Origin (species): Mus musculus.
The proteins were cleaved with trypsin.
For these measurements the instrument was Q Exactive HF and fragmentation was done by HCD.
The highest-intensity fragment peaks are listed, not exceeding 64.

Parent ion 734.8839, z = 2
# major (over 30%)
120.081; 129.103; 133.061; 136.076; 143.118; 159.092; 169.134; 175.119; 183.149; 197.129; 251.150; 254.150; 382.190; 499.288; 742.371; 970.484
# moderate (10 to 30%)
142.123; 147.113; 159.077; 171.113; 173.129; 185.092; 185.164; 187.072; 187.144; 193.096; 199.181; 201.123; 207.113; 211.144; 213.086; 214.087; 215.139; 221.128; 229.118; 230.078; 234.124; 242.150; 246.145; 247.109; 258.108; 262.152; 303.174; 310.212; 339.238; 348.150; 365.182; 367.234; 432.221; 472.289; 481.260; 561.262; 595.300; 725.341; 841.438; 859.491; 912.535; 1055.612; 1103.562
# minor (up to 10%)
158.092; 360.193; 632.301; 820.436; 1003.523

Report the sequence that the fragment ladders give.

The uncharged mass of the precursor at m/z 734.8839 (2+) is 1467.753 Da.

y fragments, read from the C-terminus, starting with one water and one proton (19.018):
y1 133.061: +114.043 = N
y2 246.145: +113.084 = L/I
y(n) 499.288: +253.143 = tentatively P + R, order unknown
Step from the last y ion to MH+: 969.47 = a gap, left open

From the N-terminus, the b series, with one proton (1.007) as its origin:
b2 251.150: +250.143 = tentatively H + L/I, order unknown
b3 382.190: +131.040 = M
b4 481.260: +99.070 = V
b5 595.300: +114.040 = N
b6 742.371: +147.071 = F
b7 841.438: +99.067 = V
b8 970.484: +129.046 = E

Partial sequence: <gap 250.143>MVNFVE<gap 253.143>LN. I and L are not distinguished.

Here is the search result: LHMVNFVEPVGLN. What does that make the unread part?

- LH: calculated 250.143, observed 250.143
- PVG: calculated 253.143, observed 253.143
The whole peptide comes to 1467.754 Da, against 1467.753 measured.

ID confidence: 0.99
Interpreted peaks:
y1	133.061
y2	246.145
y5	499.288
b2	251.150
b3	382.190
b4	481.260
b5	595.300
b6	742.371
b7	841.438
b8	970.484
y2-17	229.118
b6-17	725.341
internal PVG	254.150
internal PVGL	367.234
immonium F	120.081